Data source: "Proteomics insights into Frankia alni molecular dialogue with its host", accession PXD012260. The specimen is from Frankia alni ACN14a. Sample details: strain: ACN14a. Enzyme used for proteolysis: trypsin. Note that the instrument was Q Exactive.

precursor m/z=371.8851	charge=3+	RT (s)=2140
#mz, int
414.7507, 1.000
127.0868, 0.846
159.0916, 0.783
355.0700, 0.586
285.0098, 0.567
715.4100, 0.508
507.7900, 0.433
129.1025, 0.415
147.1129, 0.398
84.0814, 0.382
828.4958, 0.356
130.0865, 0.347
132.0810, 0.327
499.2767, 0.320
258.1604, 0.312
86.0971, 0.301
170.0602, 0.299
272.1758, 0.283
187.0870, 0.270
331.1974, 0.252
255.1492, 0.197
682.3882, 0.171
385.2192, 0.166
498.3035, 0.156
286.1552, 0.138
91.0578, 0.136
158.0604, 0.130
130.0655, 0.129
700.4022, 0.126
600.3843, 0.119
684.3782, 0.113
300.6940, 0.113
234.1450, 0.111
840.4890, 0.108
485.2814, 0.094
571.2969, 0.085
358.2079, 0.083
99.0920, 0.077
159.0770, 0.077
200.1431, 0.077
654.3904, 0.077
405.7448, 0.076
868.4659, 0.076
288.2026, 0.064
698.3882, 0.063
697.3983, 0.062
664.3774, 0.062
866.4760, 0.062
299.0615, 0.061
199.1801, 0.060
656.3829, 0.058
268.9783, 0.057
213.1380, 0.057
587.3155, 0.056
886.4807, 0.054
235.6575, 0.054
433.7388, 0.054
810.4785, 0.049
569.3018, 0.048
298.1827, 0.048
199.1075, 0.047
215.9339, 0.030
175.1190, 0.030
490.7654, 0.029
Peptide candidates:
1. VWLDRLPSK: 0.99
Modified residues: none; Calculated mass: 1112.6342 Da; Matched intensity: 55%; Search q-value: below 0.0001; From protein: Amidohydrolase-related domain-containing protein (FRAAL3131, Q0RL30); Protein positions: 6-14; Neutral mass: 1112.633 Da
Fragment ions:
147.11	y1
234.15	y2
331.20	y3
600.38	y5
300.69	y5++
715.41	y6
358.21	y6++
828.50	y7
414.75	y7++
507.79	y8++
286.16	b2
129.10	y1-H2O
130.09	y1-NH3
697.40	y6-H2O
698.39	y6-NH3
810.48	y7-H2O
405.74	y7-H2O++
499.28	y8-NH3++
258.16	a2
385.22	internal-LDR
498.30	internal-LDRL
571.30	internal-WLDR
84.08	imm(K-NH3)
86.10	imm(L/I)
159.09	imm(W)